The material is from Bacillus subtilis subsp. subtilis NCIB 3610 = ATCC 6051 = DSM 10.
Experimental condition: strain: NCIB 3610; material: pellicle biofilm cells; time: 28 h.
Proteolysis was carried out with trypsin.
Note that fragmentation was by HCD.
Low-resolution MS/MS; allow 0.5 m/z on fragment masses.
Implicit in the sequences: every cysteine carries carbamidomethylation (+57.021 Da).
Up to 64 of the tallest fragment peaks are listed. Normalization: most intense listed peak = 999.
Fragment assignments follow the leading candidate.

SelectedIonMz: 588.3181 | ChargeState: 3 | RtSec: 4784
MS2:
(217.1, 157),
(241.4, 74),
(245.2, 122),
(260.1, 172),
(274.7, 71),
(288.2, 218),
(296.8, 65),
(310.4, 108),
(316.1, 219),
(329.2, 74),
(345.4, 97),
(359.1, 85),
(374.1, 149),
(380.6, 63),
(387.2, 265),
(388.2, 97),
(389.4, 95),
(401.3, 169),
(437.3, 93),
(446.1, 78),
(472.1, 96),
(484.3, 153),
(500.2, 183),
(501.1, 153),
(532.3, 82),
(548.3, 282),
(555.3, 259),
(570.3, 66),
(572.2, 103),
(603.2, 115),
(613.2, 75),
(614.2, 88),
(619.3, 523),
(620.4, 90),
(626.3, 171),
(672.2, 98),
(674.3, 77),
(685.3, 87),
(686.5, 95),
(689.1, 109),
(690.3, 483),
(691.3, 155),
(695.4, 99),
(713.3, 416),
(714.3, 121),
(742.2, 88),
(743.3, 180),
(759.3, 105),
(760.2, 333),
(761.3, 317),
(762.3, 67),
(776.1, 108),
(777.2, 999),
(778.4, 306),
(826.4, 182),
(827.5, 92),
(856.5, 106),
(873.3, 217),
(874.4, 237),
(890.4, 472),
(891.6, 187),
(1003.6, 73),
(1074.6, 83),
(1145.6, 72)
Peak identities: y2 +LR = 288.2, y3 +L = 401.3, y4 +M(ox) = 548.3, y4++ = 274.7, y5 +A = 619.3, y6 +A = 690.3, y7 +S = 777.2, y8 +L = 890.4, y8++ = 446.1, y9 +I = 1003.6, y10 +A = 1074.6, y11 +A = 1145.6, y13++ +PF = 695.4, b3 +GMA = 260.1, b4 +N = 374.1, b7 +PFA = 689.1, b8 +A = 760.2, b8++ = 380.6, b9 +I = 873.3, y7-H2O = 759.3, b8-H2O = 742.2, b7-NH3 or y6-H2O = 672.2, y5 isotope = 620.4, y6 isotope = 691.3, y7 isotope = 778.4
Peptide: GMANPFAAILSAAM(ox)LLR, 0.99
Molecular formula: C78H131N21O21S2
Error: +3.1 ppm
Explained intensity: 51%
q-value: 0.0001
Species: Bacillus subtilis
Precursor neutral mass: 1761.932 Da